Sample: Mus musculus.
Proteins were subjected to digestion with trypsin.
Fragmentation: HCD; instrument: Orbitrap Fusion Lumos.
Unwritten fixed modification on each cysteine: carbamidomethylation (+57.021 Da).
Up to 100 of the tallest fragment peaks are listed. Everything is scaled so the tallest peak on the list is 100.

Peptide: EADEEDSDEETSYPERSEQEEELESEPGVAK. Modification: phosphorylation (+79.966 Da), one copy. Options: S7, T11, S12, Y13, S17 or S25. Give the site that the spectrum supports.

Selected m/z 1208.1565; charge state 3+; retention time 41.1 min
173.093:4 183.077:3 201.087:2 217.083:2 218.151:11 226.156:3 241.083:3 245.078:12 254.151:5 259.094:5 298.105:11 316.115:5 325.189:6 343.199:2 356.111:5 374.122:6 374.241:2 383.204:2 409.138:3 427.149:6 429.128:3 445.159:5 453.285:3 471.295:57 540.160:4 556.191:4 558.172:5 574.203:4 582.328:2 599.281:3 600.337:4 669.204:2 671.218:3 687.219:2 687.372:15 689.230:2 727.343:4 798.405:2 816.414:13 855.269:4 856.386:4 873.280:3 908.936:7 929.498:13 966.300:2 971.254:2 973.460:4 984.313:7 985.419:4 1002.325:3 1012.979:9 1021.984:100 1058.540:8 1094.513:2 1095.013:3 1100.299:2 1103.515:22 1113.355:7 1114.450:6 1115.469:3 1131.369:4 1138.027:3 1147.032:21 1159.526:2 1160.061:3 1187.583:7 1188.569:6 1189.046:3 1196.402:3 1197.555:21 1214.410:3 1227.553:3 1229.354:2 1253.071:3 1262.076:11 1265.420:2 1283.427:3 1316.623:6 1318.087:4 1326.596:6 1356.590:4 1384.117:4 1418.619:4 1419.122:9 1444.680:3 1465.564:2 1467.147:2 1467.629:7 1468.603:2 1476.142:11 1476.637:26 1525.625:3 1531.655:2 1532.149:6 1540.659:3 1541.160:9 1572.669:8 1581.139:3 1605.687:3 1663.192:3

Agreement with y21++ at 1197.555, y22++ at 1262.076 and y23++ at 1326.596 is found for S7 but not for T11. The observation of y20++ at 1147.032, y21++ at 1197.555 and y22++ at 1262.076 is consistent with S7 and inconsistent with S12. Supporting ion data: y19++ at 1103.515, y20++ at 1147.032 and y21++ at 1197.555. Fit: S7, not Y13. The modification is on S7: EADEEDS[+79.9663]DEETSYPERSEQEEELESEPGVAK.

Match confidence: 99%
What each peak is: 173.093 = a2+, 183.077 = b2-H2O+, 201.087 = b2+, 217.083 = int(SE), 218.151 = y2+, 241.083 = int(EE-H2O), 245.078 = int(DE), 254.151 = int(PGV), 259.094 = int(EE), 298.105 = b3-H2O+, 316.115 = b3+, 325.189 = int(PGVA), 356.111 = int(DEE-H2O), 374.122 = int(DEE), 374.241 = y4+, 383.204 = int(PER), 427.149 = b4-H2O+, 445.159 = b4+, 471.295 = y5+, 556.191 = b5-H2O+, 574.203 = b5+, 582.328 = y6-H2O+, 599.281 = int(PERSE), 600.337 = y6+, 671.218 = b6-H2O+, 687.372 = y7+, 689.230 = b6+, 727.343 = int(PERSEQ), 798.405 = y8-H2O+, 816.414 = y8+, 873.280 = b8-H3PO4+, 908.936 = y16++, 929.498 = y9+, 971.254 = b8+, 973.460 = y17++, 1002.325 = b9-H3PO4+, 1012.979 = y18-H2O++, 1021.984 = y18++, 1058.540 = y10+, 1094.513 = y19-H2O++, 1095.013 = y19-NH3++, 1100.299 = b9+, 1103.515 = y19++, 1131.369 = b10-H3PO4+, 1138.027 = y20-H2O++, 1147.032 = y20++, 1187.583 = y11+, 1189.046 = y21-NH3++, 1197.555 = y21++, 1253.071 = y22-H2O++, 1262.076 = y22++, 1316.623 = y12+, 1318.087 = y23-NH3++, 1326.596 = y23++, 1384.117 = y24++, 1418.619 = y25-H3PO4++, 1419.122 = y25-H3PO4++ 13C, 1444.680 = y13+, 1476.142 = y26-H3PO4++, 1476.637 = y26-H3PO4++ 13C, 1540.659 = y27-H3PO4++, 1541.160 = y27-H3PO4++ 13C, 1581.139 = y27-NH3++